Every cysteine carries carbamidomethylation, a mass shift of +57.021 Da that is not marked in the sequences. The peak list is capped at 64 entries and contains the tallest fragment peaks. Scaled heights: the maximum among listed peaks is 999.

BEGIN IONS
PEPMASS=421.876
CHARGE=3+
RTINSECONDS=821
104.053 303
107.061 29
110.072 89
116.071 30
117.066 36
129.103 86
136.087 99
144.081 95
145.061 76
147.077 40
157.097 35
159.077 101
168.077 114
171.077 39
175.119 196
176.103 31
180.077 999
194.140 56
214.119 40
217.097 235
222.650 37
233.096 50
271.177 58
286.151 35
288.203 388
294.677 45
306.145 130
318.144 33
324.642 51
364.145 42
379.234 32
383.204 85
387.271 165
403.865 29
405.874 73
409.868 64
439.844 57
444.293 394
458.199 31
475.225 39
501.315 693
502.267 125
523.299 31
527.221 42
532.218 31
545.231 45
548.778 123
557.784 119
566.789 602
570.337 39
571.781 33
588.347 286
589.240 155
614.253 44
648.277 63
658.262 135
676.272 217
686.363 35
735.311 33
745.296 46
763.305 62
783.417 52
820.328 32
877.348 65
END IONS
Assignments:
mz,ion
175.12,y1
288.20,y2
387.27,y3
194.14,y3++
444.29,y4
222.65,y4++
501.32,y5
588.35,y6
294.68,y6++
502.27,y10++
566.79,y11++
532.22,b4
589.24,b5
676.27,b6
763.31,b7
820.33,b8
877.35,b9
271.18,y2-NH3
570.34,y6-H2O
557.78,y11-H2O++
658.26,b6-H2O
745.30,b7-H2O
233.10,a2
648.28,a6
735.31,a7
117.07,internal-GS-CO
129.10,internal-GV-CO
145.06,internal-GS
157.10,internal-GV
214.12,internal-GGV
286.15,internal-ER
458.20,internal-ERDG
104.05,imm(M)
Candidates, best first: {"MERDGSSGGVIR": 0.99}
Modified residues: none | Elemental formula: C49H86N18O19S | Calculated monoisotopic mass: 1262.6037 Da | Protein match: Proteasome subunit beta type-6 (PSMB6, P28072) | Protein positions: 198-209 | Measured neutral mass: 1262.606 Da | Order taken from the database: R3-D4

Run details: The material is from Homo sapiens. The data were collected using HCD fragmentation.